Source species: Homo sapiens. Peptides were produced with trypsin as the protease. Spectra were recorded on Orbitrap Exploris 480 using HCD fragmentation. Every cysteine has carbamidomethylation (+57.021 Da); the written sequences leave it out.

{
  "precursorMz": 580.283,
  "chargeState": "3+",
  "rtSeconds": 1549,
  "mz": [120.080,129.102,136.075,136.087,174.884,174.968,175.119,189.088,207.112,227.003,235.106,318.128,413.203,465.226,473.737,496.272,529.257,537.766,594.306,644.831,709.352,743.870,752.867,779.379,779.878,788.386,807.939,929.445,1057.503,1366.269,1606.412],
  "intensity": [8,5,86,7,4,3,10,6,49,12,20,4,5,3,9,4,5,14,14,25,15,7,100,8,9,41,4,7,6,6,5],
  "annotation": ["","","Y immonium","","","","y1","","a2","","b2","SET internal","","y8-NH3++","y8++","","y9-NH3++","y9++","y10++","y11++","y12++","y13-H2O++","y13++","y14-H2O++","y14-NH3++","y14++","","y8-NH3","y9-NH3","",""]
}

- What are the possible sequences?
  YASETLQAQSEEARR
Confidence: confident

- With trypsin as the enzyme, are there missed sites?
  1, C-terminal to R14.

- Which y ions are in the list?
  y1, y8, y9, y10, y11, y12, y13 and y14.